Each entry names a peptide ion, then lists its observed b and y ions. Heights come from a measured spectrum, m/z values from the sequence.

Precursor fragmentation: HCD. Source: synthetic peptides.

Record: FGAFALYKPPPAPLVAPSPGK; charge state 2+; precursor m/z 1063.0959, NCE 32
  moz:1227.7096 int:1.000 assignment:y13
  moz:301.1870 int:0.410 assignment:y3
  moz:485.2718 int:0.280 assignment:y5
  moz:494.2398 int:0.200 assignment:b5
  moz:1130.6569 int:0.200 assignment:y12
  moz:607.3239 int:0.180 assignment:b6
  moz:556.3090 int:0.170 assignment:y6
  moz:276.1343 int:0.150 assignment:b3
  moz:865.5142 int:0.140 assignment:y9
  moz:1033.6040 int:0.110 assignment:y11
  moz:770.3872 int:0.100 assignment:b7
  moz:1355.8046 int:0.100 assignment:y14
  moz:614.3585 int:0.060 assignment:y13^2+
  moz:995.5349 int:0.060 assignment:b9
  moz:388.2191 int:0.050 assignment:y4
  moz:423.2027 int:0.050 assignment:b4
  moz:1518.8679 int:0.050 assignment:y15
  moz:204.1343 int:0.040 assignment:y2
  moz:595.3239 int:0.040 assignment:b11^2+
  moz:655.3774 int:0.040 assignment:y7
  moz:898.4822 int:0.040 assignment:b8
  moz:147.1128 int:0.030 assignment:y1
  moz:205.0972 int:0.030 assignment:b2
  moz:565.8320 int:0.030 assignment:y12^2+
  moz:1640.9199 int:0.030 assignment:b16
  moz:678.4059 int:0.020 assignment:y14^2+
  moz:1260.6776 int:0.020 assignment:b12
  moz:679.3688 int:0.010 assignment:b13^2+
  moz:936.5513 int:0.010 assignment:y10
  moz:1569.8828 int:0.010 assignment:b15
  moz:1631.9519 int:0.010 assignment:y16

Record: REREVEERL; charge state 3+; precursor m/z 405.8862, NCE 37
  moz:286.1510 int:1.000 assignment:b2
  moz:464.7278 int:0.810 assignment:b7^2+
  moz:546.2882 int:0.810 assignment:y4
  moz:400.2065 int:0.780 assignment:b6^2+
  moz:417.2456 int:0.640 assignment:y3
  moz:221.6297 int:0.500 assignment:b3^2+
  moz:288.2030 int:0.390 assignment:y2
  moz:645.3566 int:0.320 assignment:y5
  moz:530.2751 int:0.280 assignment:y8^2+
  moz:335.6852 int:0.210 assignment:b5^2+
  moz:774.3992 int:0.180 assignment:y6
  moz:132.1019 int:0.120 assignment:y1
  moz:465.7538 int:0.120 assignment:y7^2+
  moz:928.4483 int:0.050 assignment:b7

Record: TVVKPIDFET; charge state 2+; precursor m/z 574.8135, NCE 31
  moz:753.4505 int:1.000 assignment:b7
  moz:120.0655 int:0.870 assignment:y1
  moz:900.5189 int:0.550 assignment:b8
  moz:201.1234 int:0.410 assignment:b2
  moz:721.3403 int:0.180 assignment:y6
  moz:948.5037 int:0.150 assignment:y8
  moz:638.4236 int:0.130 assignment:b6
  moz:1029.5615 int:0.130 assignment:b9
  moz:849.4352 int:0.080 assignment:y7
  moz:377.2289 int:0.070 assignment:b7^2+
  moz:428.2867 int:0.070 assignment:b4
  moz:525.3395 int:0.040 assignment:b5

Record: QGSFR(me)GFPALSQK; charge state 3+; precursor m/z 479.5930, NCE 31
  moz:643.3774 int:1.000 assignment:y6
  moz:322.1923 int:0.630 assignment:y6^2+
  moz:546.3246 int:0.500 assignment:y5
  moz:362.2034 int:0.420 assignment:y3
  moz:475.2875 int:0.390 assignment:y4
  moz:654.8566 int:0.320 assignment:y12^2+
  moz:147.1128 int:0.270 assignment:y1
  moz:626.3458 int:0.200 assignment:y11^2+
  moz:275.1714 int:0.110 assignment:y2
  moz:645.8331 int:0.070 assignment:b12^2+
  moz:582.8298 int:0.050 assignment:y10^2+
  moz:581.8038 int:0.040 assignment:b11^2+
  moz:794.3944 int:0.040 assignment:b7
  moz:847.4672 int:0.040 assignment:y8
  moz:481.7458 int:0.030 assignment:b9^2+
  moz:186.0873 int:0.020 assignment:b2
  moz:962.4843 int:0.020 assignment:b9
  moz:1162.6003 int:0.010 assignment:b11

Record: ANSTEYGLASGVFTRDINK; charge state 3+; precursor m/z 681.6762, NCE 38
  moz:1136.6058 int:1.000 assignment:y10
  moz:186.0873 int:0.980 assignment:b2
  moz:1207.6429 int:0.950 assignment:y11
  moz:893.4839 int:0.790 assignment:y7
  moz:1049.5739 int:0.670 assignment:y9
  moz:261.1557 int:0.480 assignment:y2
  moz:147.1128 int:0.360 assignment:y1
  moz:568.8066 int:0.260 assignment:y10^2+
  moz:746.4155 int:0.250 assignment:y6
  moz:992.5524 int:0.220 assignment:y8
  moz:1377.7485 int:0.220 assignment:y13
  moz:604.3251 int:0.210 assignment:y11^2+
  moz:689.3779 int:0.190 assignment:y13^2+
  moz:273.1194 int:0.180 assignment:b3
  moz:374.2398 int:0.170 assignment:y3
  moz:645.3679 int:0.170 assignment:y5
  moz:1320.7271 int:0.150 assignment:y12
  moz:770.9095 int:0.090 assignment:y14^2+

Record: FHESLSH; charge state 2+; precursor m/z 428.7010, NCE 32
  moz:156.0768 int:1.000 assignment:y1
  moz:355.1668 int:0.790 assignment:y6^2+
  moz:285.1346 int:0.690 assignment:b2
  moz:243.1088 int:0.430 assignment:y2
  moz:572.2675 int:0.330 assignment:y5
  moz:443.2249 int:0.180 assignment:y4
  moz:414.1772 int:0.140 assignment:b3
  moz:356.1928 int:0.060 assignment:y3
  moz:501.2092 int:0.050 assignment:b4
  moz:709.3264 int:0.050 assignment:y6
  moz:614.2933 int:0.020 assignment:b5
  moz:701.3253 int:0.020 assignment:b6

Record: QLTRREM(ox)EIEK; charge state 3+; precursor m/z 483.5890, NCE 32
  moz:651.8271 int:1.000 assignment:b10^2+
  moz:530.7639 int:0.679 assignment:b8^2+
  moz:147.1128 int:0.469 assignment:y1
  moz:587.3058 int:0.309 assignment:b9^2+
  moz:276.1554 int:0.062 assignment:y2
  moz:392.7249 int:0.062 assignment:b6^2+
  moz:389.2395 int:0.037 assignment:y3
  moz:466.2426 int:0.037 assignment:b7^2+
  moz:328.2036 int:0.025 assignment:b5^2+
  moz:475.7342 int:0.025 assignment:y7^2+
  moz:518.2820 int:0.025 assignment:y4
  moz:242.1499 int:0.012 assignment:b2

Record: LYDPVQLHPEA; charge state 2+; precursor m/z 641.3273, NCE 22
  moz:1005.5000 int:1.000 assignment:y9
  moz:890.4730 int:0.950 assignment:y8
  moz:392.1816 int:0.620 assignment:b3
  moz:503.2536 int:0.450 assignment:y9^2+
  moz:277.1547 int:0.420 assignment:b2
  moz:445.7402 int:0.270 assignment:y8^2+
  moz:694.3519 int:0.110 assignment:y6
  moz:1168.5634 int:0.100 assignment:y10
  moz:316.1503 int:0.090 assignment:y3
  moz:584.7853 int:0.080 assignment:y10^2+
  moz:453.2092 int:0.070 assignment:y4
  moz:566.2933 int:0.070 assignment:y5
  moz:966.5043 int:0.060 assignment:b8
  moz:829.4454 int:0.050 assignment:b7
  moz:588.3028 int:0.040 assignment:b5
  moz:793.4203 int:0.040 assignment:y7
  moz:716.3614 int:0.030 assignment:b6
  moz:489.2344 int:0.020 assignment:b4
  moz:596.8035 int:0.020 assignment:b10^2+
  moz:397.2138 int:0.010 assignment:y7^2+

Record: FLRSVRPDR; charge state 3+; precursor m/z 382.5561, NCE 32
  moz:175.1190 int:1.000 assignment:y1
  moz:387.1987 int:0.573 assignment:y3
  moz:365.2037 int:0.253 assignment:y6^2+
  moz:486.2747 int:0.240 assignment:b8^2+
  moz:380.2348 int:0.147 assignment:b6^2+
  moz:194.1030 int:0.093 assignment:y3^2+
  moz:290.1459 int:0.080 assignment:y2
  moz:321.6877 int:0.067 assignment:y5^2+
  moz:504.2929 int:0.067 assignment:b4
  moz:261.1598 int:0.053 assignment:b2
  moz:417.2609 int:0.053 assignment:b3
  moz:603.3613 int:0.053 assignment:b5

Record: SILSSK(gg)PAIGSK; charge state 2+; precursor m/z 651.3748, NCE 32
  moz:572.3402 int:1.000 assignment:y6
  moz:988.5422 int:0.760 assignment:y9
  moz:201.1234 int:0.690 assignment:b2
  moz:1101.6262 int:0.400 assignment:y10
  moz:901.5101 int:0.310 assignment:y8
  moz:551.3168 int:0.250 assignment:y10^2+
  moz:291.1663 int:0.230 assignment:y3
  moz:147.1128 int:0.220 assignment:y1
  moz:814.4781 int:0.200 assignment:y7
  moz:494.7747 int:0.120 assignment:y9^2+
  moz:314.2074 int:0.100 assignment:b3
  moz:404.2504 int:0.090 assignment:y4
  moz:451.2587 int:0.090 assignment:y8^2+

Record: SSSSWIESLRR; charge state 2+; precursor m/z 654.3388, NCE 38
  moz:175.1190 int:1.000 assignment:y1
  moz:175.0713 int:0.286 assignment:b2
  moz:567.3067 int:0.200 assignment:y9^2+
  moz:480.2747 int:0.157 assignment:y7^2+
  moz:660.3787 int:0.157 assignment:y5
  moz:531.3362 int:0.143 assignment:y4
  moz:773.4628 int:0.143 assignment:y6
  moz:523.7907 int:0.129 assignment:y8^2+
  moz:1133.5586 int:0.114 assignment:b10
  moz:349.1354 int:0.086 assignment:b4
  moz:610.8228 int:0.086 assignment:y10^2+
  moz:387.2350 int:0.057 assignment:y6^2+
  moz:330.6930 int:0.043 assignment:y5^2+

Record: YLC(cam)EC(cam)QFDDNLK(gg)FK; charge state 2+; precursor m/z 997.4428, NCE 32
  moz:536.3191 int:1.000 assignment:y3
  moz:1140.5684 int:1.000 assignment:y8
  moz:993.5000 int:0.620 assignment:y7
  moz:878.4730 int:0.600 assignment:y6
  moz:277.1547 int:0.580 assignment:b2
  moz:294.1812 int:0.570 assignment:y2
  moz:437.1853 int:0.550 assignment:b3
  moz:763.4461 int:0.510 assignment:y5
  moz:1268.6270 int:0.420 assignment:y9
  moz:1428.6576 int:0.400 assignment:y10
  moz:1557.7002 int:0.310 assignment:y11
  moz:1717.7308 int:0.300 assignment:y12
  moz:147.1128 int:0.250 assignment:y1

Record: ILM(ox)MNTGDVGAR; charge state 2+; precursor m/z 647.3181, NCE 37
  moz:402.2459 int:1.000 assignment:y4
  moz:920.4254 int:0.940 assignment:y9
  moz:789.3849 int:0.700 assignment:y8
  moz:675.3420 int:0.430 assignment:y7
  moz:227.1754 int:0.370 assignment:b2
  moz:574.2944 int:0.330 assignment:y6
  moz:175.1190 int:0.280 assignment:y1
  moz:374.2108 int:0.230 assignment:b3
  moz:303.1775 int:0.210 assignment:y3
  moz:1067.4608 int:0.130 assignment:y10
  moz:517.2729 int:0.070 assignment:y5
  moz:246.1561 int:0.030 assignment:y2
  moz:534.2341 int:0.020 assignment:y10^2+
  moz:1180.5449 int:0.020 assignment:y11

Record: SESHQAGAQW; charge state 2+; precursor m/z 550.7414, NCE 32
  moz:768.3271 int:1.000 assignment:b8
  moz:205.0972 int:0.840 assignment:y1
  moz:697.2900 int:0.710 assignment:b7
  moz:896.3857 int:0.570 assignment:b9
  moz:569.2314 int:0.550 assignment:b5
  moz:640.2686 int:0.540 assignment:b6
  moz:441.1729 int:0.250 assignment:b4
  moz:217.0819 int:0.130 assignment:b2
  moz:333.1557 int:0.090 assignment:y2
  moz:349.1486 int:0.070 assignment:b7^2+
  moz:384.6672 int:0.070 assignment:b8^2+
  moz:884.4009 int:0.030 assignment:y8
  moz:448.6965 int:0.020 assignment:b9^2+
  moz:797.3689 int:0.020 assignment:y7
  moz:320.6379 int:0.010 assignment:b6^2+